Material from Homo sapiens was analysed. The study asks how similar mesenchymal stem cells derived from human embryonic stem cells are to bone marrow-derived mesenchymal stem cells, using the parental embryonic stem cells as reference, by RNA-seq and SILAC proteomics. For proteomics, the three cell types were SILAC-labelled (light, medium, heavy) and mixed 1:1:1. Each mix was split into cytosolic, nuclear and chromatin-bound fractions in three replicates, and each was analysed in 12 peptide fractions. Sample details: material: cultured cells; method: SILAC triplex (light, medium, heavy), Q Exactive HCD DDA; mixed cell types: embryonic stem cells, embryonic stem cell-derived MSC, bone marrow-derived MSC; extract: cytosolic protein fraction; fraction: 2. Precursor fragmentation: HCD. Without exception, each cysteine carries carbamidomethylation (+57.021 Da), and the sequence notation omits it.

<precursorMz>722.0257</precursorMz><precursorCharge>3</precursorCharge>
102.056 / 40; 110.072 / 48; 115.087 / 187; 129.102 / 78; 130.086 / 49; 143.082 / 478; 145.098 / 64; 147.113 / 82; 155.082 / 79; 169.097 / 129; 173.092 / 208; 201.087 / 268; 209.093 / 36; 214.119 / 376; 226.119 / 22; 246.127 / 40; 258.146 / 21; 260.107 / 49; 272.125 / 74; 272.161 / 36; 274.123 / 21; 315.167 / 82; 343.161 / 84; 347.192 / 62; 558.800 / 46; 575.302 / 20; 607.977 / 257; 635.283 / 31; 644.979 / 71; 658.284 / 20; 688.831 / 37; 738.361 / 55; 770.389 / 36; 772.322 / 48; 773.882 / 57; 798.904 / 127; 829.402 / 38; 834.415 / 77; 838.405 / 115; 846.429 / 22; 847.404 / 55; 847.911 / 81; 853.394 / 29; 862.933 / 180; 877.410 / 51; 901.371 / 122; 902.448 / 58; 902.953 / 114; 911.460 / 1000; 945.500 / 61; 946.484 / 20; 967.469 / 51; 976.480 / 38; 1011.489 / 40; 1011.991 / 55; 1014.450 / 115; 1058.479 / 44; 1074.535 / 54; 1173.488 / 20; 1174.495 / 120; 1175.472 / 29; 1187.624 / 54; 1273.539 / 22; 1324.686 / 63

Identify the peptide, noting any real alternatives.
AAAEPGAGSQHLEVRDEVAEK
Assignment confidence: firm, 99%

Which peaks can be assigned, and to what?
mz,ion
102.056,immonium E
110.072,immonium H
115.087,a2
129.102,y1-H2O
130.086,y1-NH3
143.082,b2
147.113,y1
155.082,int PG
173.092,int AE-CO
201.087,int AE
214.119,b3
226.119,int PGA
258.146,y2-H2O
272.125,int AAE
315.167,a4
343.161,b4
347.192,y3
575.302,y5
770.389,y13²⁺
798.904,y14²⁺
829.402,y7-NH3
834.415,y15²⁺
846.429,y7
862.933,y16²⁺
902.448,y17-H2O²⁺
902.953,y17-NH3²⁺
911.460,y17²⁺
945.500,y8
967.469,y18-NH3²⁺
1011.489,y19²⁺
1011.991,y19²⁺ 13C
1074.535,y9
1187.624,y10
1324.686,y11

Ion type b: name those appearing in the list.
b2, b3 and b4.